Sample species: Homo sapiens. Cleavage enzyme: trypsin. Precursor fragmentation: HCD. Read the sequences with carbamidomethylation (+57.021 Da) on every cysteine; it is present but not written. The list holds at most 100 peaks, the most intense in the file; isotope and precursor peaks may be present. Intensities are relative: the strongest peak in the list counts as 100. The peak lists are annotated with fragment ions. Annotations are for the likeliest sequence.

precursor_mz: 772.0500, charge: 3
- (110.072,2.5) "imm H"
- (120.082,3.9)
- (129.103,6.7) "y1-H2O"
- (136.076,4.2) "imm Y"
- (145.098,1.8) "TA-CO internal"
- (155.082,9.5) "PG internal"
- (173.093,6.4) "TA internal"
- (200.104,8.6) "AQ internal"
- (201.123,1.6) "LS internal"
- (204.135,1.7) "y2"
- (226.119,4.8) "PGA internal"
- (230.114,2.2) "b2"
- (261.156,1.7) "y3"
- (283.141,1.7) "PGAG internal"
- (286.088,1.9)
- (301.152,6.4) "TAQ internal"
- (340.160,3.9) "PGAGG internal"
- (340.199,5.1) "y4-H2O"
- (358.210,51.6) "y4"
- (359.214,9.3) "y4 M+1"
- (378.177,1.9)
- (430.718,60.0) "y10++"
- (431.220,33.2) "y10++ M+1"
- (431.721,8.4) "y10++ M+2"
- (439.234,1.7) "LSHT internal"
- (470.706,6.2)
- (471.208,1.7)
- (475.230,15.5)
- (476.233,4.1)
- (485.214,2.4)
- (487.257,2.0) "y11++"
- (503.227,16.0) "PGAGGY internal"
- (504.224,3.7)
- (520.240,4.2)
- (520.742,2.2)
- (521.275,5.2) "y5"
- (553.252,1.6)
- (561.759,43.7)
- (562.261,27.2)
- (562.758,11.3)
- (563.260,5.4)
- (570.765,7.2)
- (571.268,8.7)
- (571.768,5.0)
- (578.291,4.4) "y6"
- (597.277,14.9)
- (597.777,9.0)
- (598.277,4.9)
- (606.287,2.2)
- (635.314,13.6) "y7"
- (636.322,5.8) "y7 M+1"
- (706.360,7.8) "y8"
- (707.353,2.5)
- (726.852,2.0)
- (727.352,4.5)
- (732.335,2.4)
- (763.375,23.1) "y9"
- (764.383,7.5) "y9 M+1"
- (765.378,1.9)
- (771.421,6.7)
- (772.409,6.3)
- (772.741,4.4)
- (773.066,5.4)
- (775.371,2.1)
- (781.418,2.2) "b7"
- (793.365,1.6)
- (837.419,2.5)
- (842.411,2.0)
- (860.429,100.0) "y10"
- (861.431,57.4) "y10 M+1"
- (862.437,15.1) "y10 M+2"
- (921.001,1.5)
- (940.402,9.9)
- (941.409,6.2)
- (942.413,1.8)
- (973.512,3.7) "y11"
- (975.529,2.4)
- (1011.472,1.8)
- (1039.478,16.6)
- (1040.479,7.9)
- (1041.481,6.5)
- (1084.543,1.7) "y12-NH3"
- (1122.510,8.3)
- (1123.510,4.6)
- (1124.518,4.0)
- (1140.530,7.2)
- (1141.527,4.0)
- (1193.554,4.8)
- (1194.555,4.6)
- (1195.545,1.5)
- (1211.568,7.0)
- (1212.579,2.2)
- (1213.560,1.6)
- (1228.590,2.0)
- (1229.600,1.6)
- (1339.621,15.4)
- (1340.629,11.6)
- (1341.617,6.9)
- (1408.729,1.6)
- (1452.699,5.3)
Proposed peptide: TQLSHTLCVTAQLPGAGGYPGGK at M+1, 70%; or TQLSHTLCVTAQ(deam)LPGAGGYPGGK, 15%
A deamidated peptide is hard to tell from a heavier isotope of the unmodified one.
Protein match: Meiotic recombination protein DMC1/LIM15 homolog (DMC1, Q14565)
Location: 133-155
Species: Homo sapiens
Measured neutral mass: 2313.128 Da (M+1 peak)